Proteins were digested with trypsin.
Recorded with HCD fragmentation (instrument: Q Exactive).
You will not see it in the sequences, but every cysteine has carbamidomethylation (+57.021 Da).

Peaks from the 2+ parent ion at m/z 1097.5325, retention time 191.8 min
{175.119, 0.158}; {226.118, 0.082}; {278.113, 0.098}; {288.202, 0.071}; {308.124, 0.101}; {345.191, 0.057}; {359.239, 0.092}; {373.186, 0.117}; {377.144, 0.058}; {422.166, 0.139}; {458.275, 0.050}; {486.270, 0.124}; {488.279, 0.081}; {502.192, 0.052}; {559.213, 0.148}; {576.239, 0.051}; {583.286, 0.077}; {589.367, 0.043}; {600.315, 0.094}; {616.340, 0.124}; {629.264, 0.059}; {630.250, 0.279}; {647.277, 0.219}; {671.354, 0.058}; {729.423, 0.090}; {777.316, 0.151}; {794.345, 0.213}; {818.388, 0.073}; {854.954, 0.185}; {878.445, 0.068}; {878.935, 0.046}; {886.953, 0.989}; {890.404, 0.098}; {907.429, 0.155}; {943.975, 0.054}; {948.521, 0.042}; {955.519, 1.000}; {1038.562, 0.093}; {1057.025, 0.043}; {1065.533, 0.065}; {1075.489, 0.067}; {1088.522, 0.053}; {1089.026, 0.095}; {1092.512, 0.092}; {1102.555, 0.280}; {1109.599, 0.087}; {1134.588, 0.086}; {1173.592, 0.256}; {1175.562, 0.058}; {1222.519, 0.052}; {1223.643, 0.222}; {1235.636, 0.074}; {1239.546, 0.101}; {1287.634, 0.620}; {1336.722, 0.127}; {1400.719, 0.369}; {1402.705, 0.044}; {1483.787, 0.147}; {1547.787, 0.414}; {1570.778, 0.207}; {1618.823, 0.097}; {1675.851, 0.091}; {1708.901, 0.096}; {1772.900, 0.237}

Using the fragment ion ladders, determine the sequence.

The uncharged mass of the precursor at m/z 1097.5325 (2+) is 2193.050 Da.

In the y series, reading runs from the C-terminus and begins at water plus a proton (19.018):
y1 175.119: +156.101 = R
y2 288.202: +113.083 = L/I
y3 359.239: +71.037 = A
y4 488.279: +129.040 = E
y5 616.340: +128.061 = Q
y6 729.423: +113.083 = L/I
y8 955.519: +226.096 = a gap that could be E + P
y9 1102.555: +147.036 = M(+15.99)
y10 1173.592: +71.037 = A
y11 1287.634: +114.042 = N
y12 1400.719: +113.085 = L/I
y13 1547.787: +147.068 = F
y14 1618.823: +71.036 = A
y15 1675.851: +57.028 = G
y16 1772.900: +97.049 = P
End of the y ladder to MH+: 421.16 = a gap (residues unknown)

b series read N-terminus first; origin at a proton (1.007):
b? 308.124: +307.117 = a gap that could be C(+57.02) + F
b? 422.166: +114.042 = N
b? 576.239: +154.073 = a gap that could be G + P
b? 647.277: +71.038 = A
b? 794.345: +147.068 = F
b? 907.429: +113.084 = L/I
b? 1092.512: +185.083 = a gap that could be A + N, or G + Q
b? 1239.546: +147.034 = M(+15.99)

Reading, N- to C-terminus: (307.117 Da)NPGAFLNAM(ox)(226.096 Da)LQEALR (unresolved stretches are given as masses). I and L are not distinguished.

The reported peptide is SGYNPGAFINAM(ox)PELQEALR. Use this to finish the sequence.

307.117: SGY, 307.117 by calculation
226.096: PE, 226.095 by calculation
The peptide's calculated mass is 2193.052 Da.

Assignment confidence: 99%
What each peak is: 175.119 (y1), 226.118 (int(PGA)), 278.113 (int(YN)), 288.202 (y2), 308.124 (b3), 359.239 (y3), 373.186 (int(PGAF)), 422.166 (b4), 486.270 (int(PGAFI)), 488.279 (y4), 502.192 (b5-NH3), 559.213 (b6-NH3), 576.239 (b6), 600.315 (int(PGAFIN)), 616.340 (y5), 629.264 (b7-H2O), 630.250 (b7-NH3), 647.277 (b7), 729.423 (y6), 777.316 (b8-NH3), 794.345 (b8), 854.954 (y16-CH4SO^2), 878.445 (y16-NH3^2), 886.953 (y16^2), 890.404 (b9-NH3), 907.429 (b9), 943.975 (y17^2), 955.519 (y8), 1038.562 (y9-CH4SO), 1065.533 (precursor-CH4SO^2), 1075.489 (b11-NH3), 1088.522 (precursor-H2O^2), 1089.026 (precursor-NH3^2), 1092.512 (b11), 1102.555 (y9), 1109.599 (y10-CH4SO), 1173.592 (y10), 1222.519 (b12-NH3), 1223.643 (y11-CH4SO), 1239.546 (b12), 1287.634 (y11), 1336.722 (y12-CH4SO), 1400.719 (y12), 1483.787 (y13-CH4SO), 1547.787 (y13), 1618.823 (y14), 1675.851 (y15), 1708.901 (y16-CH4SO), 1772.900 (y16)